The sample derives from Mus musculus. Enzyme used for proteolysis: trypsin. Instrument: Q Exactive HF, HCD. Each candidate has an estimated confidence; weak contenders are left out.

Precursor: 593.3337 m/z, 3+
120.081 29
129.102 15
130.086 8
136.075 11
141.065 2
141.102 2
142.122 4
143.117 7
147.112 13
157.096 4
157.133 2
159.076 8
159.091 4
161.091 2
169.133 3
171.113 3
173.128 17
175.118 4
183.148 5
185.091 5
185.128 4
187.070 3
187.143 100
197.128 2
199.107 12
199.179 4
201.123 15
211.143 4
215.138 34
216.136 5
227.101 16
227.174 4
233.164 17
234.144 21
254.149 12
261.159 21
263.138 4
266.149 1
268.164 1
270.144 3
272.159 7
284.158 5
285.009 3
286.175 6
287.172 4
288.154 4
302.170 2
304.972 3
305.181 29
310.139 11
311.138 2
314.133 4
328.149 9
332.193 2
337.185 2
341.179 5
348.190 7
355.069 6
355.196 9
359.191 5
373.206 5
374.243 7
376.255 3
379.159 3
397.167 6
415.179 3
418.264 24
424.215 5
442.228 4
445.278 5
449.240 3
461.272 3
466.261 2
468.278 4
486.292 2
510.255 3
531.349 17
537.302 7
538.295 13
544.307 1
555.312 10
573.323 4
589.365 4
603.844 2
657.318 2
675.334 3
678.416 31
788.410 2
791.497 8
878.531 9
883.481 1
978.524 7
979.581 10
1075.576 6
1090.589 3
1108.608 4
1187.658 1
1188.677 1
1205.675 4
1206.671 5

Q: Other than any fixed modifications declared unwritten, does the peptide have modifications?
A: No, there is none to report.

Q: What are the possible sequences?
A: TLASLSPETSLFIIASK (0.99)

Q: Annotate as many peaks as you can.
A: 120.081 -> imm(F) | 129.102 -> y1-H2O | 130.086 -> y1-NH3 | 141.065 -> AS-H2O internal | 147.112 -> y1 | 157.096 -> SP-CO internal | 157.133 -> LA-CO internal | 159.076 -> AS internal | 185.091 -> SP internal | 185.128 -> LA internal | 187.143 -> a2 | 197.128 -> b2-H2O | 199.107 -> PE-CO internal | 199.179 -> II-CO internal | 201.123 -> y4-NH3^2 | 215.138 -> b2 | 216.136 -> y2-H2O | 227.101 -> PE internal | 227.174 -> II internal | 233.164 -> LF-CO internal | 234.144 -> y2 | 254.149 -> LAS-H2O internal | 261.159 -> LF internal | 268.164 -> b3-H2O | 272.159 -> LAS internal | 284.158 -> TSL-H2O internal | 286.175 -> b3 | 287.172 -> y3-H2O | 288.154 -> y3-NH3 | 302.170 -> TSL internal | 305.181 -> y3 | 310.139 -> PET-H2O internal | 314.133 -> SPE internal | 328.149 -> PET internal | 348.190 -> SLF internal | 355.196 -> b4-H2O | 359.191 -> ASLS internal | 373.206 -> b4 | 374.243 -> LFI internal | 415.179 -> SPET internal | 418.264 -> y4 | 445.278 -> FIIA internal | 449.240 -> TSLF internal | 461.272 -> SLFI internal | 468.278 -> b5-H2O | 486.292 -> b5 | 531.349 -> y5 | 555.312 -> b6-H2O | 573.323 -> b6 | 675.334 -> PETSLF internal | 678.416 -> y6 | 791.497 -> y7 | 878.531 -> y8 | 979.581 -> y9 | 1187.658 -> y11-H2O | 1205.675 -> y11 | 1206.671 -> y11 isotope

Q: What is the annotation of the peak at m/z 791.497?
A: The signal at m/z 791.497 corresponds to y7, namely the last 7 residues (LFIIASK), charge 1+.